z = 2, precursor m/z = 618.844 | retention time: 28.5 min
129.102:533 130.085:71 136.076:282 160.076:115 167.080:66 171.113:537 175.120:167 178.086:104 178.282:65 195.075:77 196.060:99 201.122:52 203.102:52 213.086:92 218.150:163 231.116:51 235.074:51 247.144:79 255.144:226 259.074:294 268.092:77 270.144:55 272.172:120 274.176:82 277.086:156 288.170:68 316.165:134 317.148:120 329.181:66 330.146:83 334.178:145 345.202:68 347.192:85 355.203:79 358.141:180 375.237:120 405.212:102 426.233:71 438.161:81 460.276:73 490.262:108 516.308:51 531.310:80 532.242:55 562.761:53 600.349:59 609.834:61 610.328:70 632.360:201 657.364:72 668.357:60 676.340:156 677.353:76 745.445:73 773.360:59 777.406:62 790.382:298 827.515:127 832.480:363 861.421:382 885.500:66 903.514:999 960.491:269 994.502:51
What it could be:
  (ac)-YKASITALEAK 80%
Precursor neutral mass: 1235.673 Da
Fragment annotation: 129.102 y(1)-H2O | 130.085 y(1)-NH3 | 136.076 imm Y | 178.086 a(1) | 201.122 y(2)-NH3 | 218.150 y(2) | 316.165 b(2)-H2O | 317.148 b(2)-NH3 | 329.181 y(3)-H2O | 334.178 b(2) | 347.192 y(3) | 405.212 b(3) | 460.276 y(4) | 516.308 y(10)^2 | 531.310 y(5) | 609.834 prec-H2O^2 | 610.328 prec-NH3^2 | 632.360 y(6) | 745.445 y(7) | 777.406 b(7) | 832.480 y(8) | 885.500 y(9)-H2O | 903.514 y(9)

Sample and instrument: Protease for the digest: trypsin. Peptides were fragmented with HCD and the spectra were recorded on Orbitrap Fusion Lumos.